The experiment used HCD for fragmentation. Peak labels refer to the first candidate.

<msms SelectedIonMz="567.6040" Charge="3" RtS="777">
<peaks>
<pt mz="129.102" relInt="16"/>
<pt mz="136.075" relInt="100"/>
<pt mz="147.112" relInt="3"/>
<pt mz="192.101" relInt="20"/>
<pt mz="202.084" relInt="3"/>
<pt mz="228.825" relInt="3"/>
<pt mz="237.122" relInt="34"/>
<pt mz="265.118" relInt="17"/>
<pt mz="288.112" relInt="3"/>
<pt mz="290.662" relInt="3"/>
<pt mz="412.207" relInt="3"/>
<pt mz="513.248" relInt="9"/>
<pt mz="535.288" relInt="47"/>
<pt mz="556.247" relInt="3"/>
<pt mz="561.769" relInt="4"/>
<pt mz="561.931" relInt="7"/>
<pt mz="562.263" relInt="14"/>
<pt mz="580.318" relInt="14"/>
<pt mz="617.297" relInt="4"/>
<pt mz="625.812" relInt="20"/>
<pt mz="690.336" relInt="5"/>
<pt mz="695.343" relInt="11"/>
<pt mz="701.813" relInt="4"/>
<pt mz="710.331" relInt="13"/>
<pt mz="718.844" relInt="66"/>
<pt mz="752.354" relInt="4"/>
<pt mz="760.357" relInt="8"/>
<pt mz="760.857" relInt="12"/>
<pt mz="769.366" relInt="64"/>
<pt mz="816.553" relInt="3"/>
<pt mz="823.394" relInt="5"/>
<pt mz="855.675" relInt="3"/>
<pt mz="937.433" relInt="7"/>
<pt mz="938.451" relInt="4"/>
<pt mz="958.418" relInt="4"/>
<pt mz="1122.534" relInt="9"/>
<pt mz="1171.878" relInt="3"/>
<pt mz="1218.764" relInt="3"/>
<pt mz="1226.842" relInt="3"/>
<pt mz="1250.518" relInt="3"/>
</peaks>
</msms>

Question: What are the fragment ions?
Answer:
- y1, 147.11
- y5, 580.32
- y5^2, 290.66
- y6, 695.34
- y7, 823.39
- y7^2, 412.21
- y8, 937.43
- y10, 1122.53
- y10^2, 561.77
- y11^2, 625.81
- y12^2, 690.34
- y13^2, 718.84
- y14^2, 769.37
- y14^3, 513.25
- b2, 265.12
- y1-18, 129.10
- y11-17^2, 617.30
- y13-17^2, 710.33
- y14-18^2, 760.36
- y14-17^2, 760.86
- a2, 237.12
- prec-17^3, 561.93
- Imm-Y, 136.08
- prec-17^3 13C, 562.26

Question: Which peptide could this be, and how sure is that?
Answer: YTGEKGQNQDYRGGK
Probability: 99%